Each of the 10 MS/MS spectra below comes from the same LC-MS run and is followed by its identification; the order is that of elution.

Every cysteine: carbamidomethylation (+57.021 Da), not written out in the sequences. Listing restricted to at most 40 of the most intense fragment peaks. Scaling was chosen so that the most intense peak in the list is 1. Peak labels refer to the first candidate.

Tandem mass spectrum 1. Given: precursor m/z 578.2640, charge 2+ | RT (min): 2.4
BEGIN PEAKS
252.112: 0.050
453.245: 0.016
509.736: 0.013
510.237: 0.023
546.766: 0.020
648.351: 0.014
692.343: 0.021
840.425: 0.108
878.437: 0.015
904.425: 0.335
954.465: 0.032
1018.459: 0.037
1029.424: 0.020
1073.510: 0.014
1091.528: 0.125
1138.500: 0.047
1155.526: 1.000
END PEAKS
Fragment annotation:
* 692.343 = y5
* 904.425 = y7
* 1018.459 = y8
* 509.736 = y8²⁺
* 252.112 = b2
* 840.425 = y7-CH4SO
* 954.465 = y8-CH4SO
* 1155.526 = precursor
Putative peptide: HNPDM[Oxidation]IQER, probable, 90%

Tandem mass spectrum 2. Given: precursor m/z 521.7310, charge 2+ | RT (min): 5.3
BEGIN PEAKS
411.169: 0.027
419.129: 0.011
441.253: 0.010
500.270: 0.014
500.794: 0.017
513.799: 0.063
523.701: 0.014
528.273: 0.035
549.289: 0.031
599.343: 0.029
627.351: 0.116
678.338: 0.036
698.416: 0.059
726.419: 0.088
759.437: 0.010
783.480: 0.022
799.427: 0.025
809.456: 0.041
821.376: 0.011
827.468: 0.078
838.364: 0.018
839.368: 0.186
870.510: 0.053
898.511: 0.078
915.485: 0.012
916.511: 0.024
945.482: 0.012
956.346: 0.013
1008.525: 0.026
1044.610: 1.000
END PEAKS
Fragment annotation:
* 549.289 = y5
* 678.338 = y6
* 838.364 = y7
* 411.169 = y7-NH3²⁺
Putative peptide: GFCEESSVK, probable, 90%

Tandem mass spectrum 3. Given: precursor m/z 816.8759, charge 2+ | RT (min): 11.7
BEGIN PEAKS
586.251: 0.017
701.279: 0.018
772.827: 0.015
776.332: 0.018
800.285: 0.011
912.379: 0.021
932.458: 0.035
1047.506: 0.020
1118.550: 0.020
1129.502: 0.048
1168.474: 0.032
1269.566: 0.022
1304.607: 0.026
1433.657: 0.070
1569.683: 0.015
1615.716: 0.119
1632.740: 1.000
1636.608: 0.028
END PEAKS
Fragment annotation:
* 1047.506 = y9
* 1118.550 = y10
* 1304.607 = y12
* 1433.657 = y13
* 586.251 = b6
* 701.279 = b7
* 1632.740 = precursor
Putative peptide: AQEGEADNNTVDIEK, probable, 90%

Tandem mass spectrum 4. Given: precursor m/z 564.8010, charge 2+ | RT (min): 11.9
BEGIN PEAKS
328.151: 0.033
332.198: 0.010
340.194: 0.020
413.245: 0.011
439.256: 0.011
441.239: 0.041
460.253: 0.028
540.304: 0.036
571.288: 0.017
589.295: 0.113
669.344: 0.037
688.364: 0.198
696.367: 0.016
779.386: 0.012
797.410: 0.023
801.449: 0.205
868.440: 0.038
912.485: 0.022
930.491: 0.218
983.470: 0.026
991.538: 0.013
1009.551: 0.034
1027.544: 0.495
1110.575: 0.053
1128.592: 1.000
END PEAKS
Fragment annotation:
* 460.253 = y4
* 589.295 = y5
* 688.364 = y6
* 801.449 = y7
* 930.491 = y8
* 1027.544 = y9
* 328.151 = b3
* 441.239 = b4
* 540.304 = b5
* 669.344 = b6
* 797.410 = b7
* 868.440 = b8
* 571.288 = y5-H2O
* 912.485 = y8-H2O
* 1128.592 = precursor
* 439.256 = int. PELV
Putative peptide: TPELVEQANK, confident, 99%

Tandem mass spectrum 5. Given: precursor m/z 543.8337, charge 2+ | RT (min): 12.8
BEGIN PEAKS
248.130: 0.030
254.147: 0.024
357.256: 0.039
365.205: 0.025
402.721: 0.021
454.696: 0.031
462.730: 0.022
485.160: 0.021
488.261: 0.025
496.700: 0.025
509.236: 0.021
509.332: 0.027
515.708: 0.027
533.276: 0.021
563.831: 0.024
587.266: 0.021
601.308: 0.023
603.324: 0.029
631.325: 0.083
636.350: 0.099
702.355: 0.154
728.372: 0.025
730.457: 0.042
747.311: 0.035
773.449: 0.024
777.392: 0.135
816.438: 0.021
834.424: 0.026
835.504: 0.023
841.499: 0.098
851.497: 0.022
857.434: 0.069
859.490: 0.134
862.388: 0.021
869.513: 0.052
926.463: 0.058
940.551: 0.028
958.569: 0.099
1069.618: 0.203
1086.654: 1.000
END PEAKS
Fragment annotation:
* 730.457 = y7
* 859.490 = y8
* 958.569 = y9
* 869.513 = b8
* 940.551 = b9
* 851.497 = b8-H2O
* 1086.654 = precursor
Putative peptide: KVELQGLTAK, probable, 90%

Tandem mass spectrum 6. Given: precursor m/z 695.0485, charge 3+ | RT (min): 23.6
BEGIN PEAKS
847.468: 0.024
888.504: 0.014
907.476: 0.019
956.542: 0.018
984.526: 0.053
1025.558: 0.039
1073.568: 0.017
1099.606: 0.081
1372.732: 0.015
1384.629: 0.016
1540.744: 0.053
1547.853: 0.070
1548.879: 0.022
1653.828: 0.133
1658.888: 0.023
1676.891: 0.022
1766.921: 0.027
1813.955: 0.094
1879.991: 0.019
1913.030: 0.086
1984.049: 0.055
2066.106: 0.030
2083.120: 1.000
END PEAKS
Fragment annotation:
* 888.504 = y8
* 1099.606 = y10
* 1547.853 = y14
* 1676.891 = y15
* 1813.955 = y16
* 907.476 = y16²⁺
* 1913.030 = y17
* 1984.049 = y18
* 847.468 = b8
* 984.526 = b9
* 1540.744 = b14
* 1653.828 = b15
* 1766.921 = b16
* 1879.991 = b17
* 1658.888 = y15-H2O
* 2083.120 = precursor
Putative peptide: VAVHEPTLHPNSEELIIGK, confident, 99%

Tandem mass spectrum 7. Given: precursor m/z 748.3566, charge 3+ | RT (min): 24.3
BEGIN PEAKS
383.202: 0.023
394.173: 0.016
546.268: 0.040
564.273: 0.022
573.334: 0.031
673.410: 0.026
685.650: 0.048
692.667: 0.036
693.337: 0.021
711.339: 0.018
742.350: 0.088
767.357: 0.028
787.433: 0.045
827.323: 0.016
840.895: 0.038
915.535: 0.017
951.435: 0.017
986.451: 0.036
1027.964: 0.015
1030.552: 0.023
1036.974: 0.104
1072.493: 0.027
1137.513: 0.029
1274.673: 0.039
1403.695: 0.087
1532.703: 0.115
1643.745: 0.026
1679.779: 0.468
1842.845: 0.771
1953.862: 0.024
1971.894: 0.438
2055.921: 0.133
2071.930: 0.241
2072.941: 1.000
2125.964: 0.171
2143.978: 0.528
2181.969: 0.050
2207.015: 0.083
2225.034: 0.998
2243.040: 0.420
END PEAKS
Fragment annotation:
* 573.334 = y6
* 787.433 = y8
* 915.535 = y9
* 1030.552 = y10
* 1532.703 = y14
* 1679.779 = y15
* 1842.845 = y16
* 1971.894 = y17
* 986.451 = y17²⁺
* 2072.941 = y18
* 1036.974 = y18²⁺
* 2143.978 = y19
* 1072.493 = y19²⁺
* 564.273 = b5
* 711.339 = b6
* 1953.862 = y17-H2O
* 2055.921 = y18-NH3
* 1027.964 = y18-H2O²⁺
* 2125.964 = y19-H2O
* 693.337 = b6-H2O
* 742.350 = precursor-H2O³⁺
* 2243.040 = precursor
Putative peptide: VATEYFEEEDDKDVANAVAK, confident, 99%

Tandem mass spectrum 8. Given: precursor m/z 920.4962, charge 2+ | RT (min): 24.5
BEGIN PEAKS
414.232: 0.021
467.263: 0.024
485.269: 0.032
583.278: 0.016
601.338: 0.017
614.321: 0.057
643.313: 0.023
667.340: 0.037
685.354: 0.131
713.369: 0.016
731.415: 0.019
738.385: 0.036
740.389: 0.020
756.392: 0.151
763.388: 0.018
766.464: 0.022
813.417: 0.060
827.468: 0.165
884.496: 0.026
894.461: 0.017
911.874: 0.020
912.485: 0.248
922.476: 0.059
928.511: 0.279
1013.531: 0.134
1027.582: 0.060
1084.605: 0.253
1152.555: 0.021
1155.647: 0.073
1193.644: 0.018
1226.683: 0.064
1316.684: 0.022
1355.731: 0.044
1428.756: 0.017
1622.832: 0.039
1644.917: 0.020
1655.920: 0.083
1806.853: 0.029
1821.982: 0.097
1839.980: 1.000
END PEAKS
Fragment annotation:
* 827.468 = y7
* 928.511 = y8
* 1027.582 = y9
* 1084.605 = y10
* 1155.647 = y11
* 1226.683 = y12
* 1355.731 = y13
* 414.232 = b4
* 485.269 = b5
* 614.321 = b6
* 685.354 = b7
* 756.392 = b8
* 813.417 = b9
* 912.485 = b10
* 1013.531 = b11
* 467.263 = b5-H2O
* 667.340 = b7-H2O
* 738.385 = b8-H2O
* 894.461 = b10-H2O
* 1839.980 = precursor
Putative peptide: IAQTAEAAGVTPQQLVDK, probable, 90%

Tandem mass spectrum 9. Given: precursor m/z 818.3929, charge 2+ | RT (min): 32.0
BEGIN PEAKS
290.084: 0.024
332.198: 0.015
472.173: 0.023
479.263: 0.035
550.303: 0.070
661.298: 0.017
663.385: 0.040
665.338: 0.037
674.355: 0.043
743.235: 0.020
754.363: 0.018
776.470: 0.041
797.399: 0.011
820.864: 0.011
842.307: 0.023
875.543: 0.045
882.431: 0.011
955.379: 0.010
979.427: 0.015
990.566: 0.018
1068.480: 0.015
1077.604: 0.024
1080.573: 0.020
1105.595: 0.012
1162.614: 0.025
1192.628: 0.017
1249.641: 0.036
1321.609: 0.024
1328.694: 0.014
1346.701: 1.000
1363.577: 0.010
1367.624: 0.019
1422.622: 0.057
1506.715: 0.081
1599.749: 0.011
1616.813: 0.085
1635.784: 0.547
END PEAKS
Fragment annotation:
* 332.198 = y3
* 479.263 = y4
* 550.303 = y5
* 663.385 = y6
* 776.470 = y7
* 875.543 = y8
* 990.566 = y9
* 1105.595 = y10
* 1162.614 = y11
* 1249.641 = y12
* 1346.701 = y13
* 290.084 = b2
* 1328.694 = y13-H2O
* 665.338 = y13-NH3²⁺
* 743.235 = b7-H2O
* 842.307 = b8-H2O
* 955.379 = b9-H2O
* 1068.480 = b10-H2O
* 1635.784 = precursor
* 472.173 = int. PSGDD
Putative peptide: ECPSGDDVLLAFGQK, confident, 99%

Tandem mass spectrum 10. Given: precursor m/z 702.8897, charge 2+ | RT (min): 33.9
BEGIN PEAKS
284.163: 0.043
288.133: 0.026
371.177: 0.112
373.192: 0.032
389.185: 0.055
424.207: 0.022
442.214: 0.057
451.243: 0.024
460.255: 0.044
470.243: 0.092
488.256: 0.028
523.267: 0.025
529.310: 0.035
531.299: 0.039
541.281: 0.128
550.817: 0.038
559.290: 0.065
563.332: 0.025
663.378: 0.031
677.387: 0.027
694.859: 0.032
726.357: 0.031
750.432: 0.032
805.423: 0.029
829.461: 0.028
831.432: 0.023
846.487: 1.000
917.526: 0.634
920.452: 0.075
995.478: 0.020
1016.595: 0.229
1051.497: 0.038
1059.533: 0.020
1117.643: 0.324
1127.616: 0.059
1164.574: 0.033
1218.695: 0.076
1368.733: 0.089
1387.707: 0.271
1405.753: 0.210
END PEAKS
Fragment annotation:
* 563.332 = y4
* 846.487 = y7
* 917.526 = y8
* 1016.595 = y9
* 1117.643 = y10
* 1218.695 = y11
* 288.133 = b2
* 389.185 = b3
* 488.256 = b4
* 559.290 = b5
* 829.461 = y7-NH3
* 550.817 = y10-NH3²⁺
* 371.177 = b3-H2O
* 470.243 = b4-H2O
* 541.281 = b5-H2O
* 460.255 = a4
* 531.299 = a5
* 284.163 = int. PSV
Putative peptide: WTTVAPSVLFQR, confident, 99%

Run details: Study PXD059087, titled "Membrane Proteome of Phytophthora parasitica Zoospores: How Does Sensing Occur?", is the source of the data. The sample was prepared from Phytophthora nicotianae. Sample details: material: zoospore flagella membrane fraction; time: zoospore stage; medium: V8 liquid medium, then 2% water agar for 7 days, zoospores released in water; extract: membrane-enriched (Mem-PER), SDS-PAGE gel band in-gel tryptic digest. Proteins were digested with trypsin. The instrument used was timsTOF Pro.